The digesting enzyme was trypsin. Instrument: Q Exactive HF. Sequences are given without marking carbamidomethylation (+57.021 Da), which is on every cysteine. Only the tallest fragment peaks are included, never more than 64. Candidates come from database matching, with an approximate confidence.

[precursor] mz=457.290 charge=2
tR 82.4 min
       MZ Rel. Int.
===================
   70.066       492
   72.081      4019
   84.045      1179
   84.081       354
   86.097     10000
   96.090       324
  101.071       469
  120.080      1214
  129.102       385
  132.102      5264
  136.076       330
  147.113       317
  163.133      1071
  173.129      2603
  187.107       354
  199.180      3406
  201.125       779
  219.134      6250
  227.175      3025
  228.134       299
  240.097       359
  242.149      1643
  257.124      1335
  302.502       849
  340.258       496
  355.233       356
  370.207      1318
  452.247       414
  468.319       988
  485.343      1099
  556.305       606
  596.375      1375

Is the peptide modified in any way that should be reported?
None.

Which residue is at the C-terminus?
L/I, that is, leucine or isoleucine.

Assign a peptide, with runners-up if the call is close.
LLLQQVSL [99%]

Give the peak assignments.
- 132.102: y1
- 219.134: y2
- 227.175: b2
- 340.258: b3
- 468.319: b4
- 596.375: b5
- 201.125: y2-H2O
- 556.305: y5-H2O
- 199.180: a2
- 187.107: VS internal
- 228.134: QV internal
- 242.149: LQ internal
- 257.124: QQ internal
- 355.233: LLQ internal
- 370.207: LQQ internal
- 72.081: immonium V
- 84.045: immonium Q-NH3
- 86.097: immonium L/I
- 101.071: immonium Q

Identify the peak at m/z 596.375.
The ion b5 accounts for m/z 596.375: the first 5 residues (LLLQQ), charge 1+.